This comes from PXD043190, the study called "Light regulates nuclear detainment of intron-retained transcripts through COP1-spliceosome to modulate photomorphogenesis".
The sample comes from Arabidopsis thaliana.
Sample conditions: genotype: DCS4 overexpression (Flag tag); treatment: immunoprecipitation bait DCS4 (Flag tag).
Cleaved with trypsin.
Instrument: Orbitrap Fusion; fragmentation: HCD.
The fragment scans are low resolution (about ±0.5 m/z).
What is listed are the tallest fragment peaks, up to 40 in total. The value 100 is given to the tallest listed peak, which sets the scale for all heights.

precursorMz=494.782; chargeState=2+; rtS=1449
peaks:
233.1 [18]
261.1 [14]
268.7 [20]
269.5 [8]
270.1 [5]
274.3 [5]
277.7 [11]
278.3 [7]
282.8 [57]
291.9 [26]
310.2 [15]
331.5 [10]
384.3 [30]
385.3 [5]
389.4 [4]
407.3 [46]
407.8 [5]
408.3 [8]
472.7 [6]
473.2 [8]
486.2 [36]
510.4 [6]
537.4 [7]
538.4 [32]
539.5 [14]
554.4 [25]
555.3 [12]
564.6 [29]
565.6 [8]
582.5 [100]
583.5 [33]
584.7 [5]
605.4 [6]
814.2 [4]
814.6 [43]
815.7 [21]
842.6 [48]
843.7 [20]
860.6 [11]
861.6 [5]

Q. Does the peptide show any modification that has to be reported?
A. Negative.

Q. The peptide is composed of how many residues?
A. Residue count: 8.

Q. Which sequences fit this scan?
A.
  RLNPTPYK	0.95

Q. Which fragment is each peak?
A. 310.2: y2+ | 407.3: y3+ | 605.4: y5+ | 270.1: b2+ | 384.3: b3+ | 582.5: b5+ | 291.9: b5++ | 842.6: b7+ | 389.4: y3-H2O+ | 407.8: y7-H2O++ | 554.4: a5+ | 486.2: precursor-H2O++ | 385.3: b3+ iso1 | 583.5: b5+ iso1 | 843.7: b7+ iso1

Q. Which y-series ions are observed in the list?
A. y2, y3 and y5.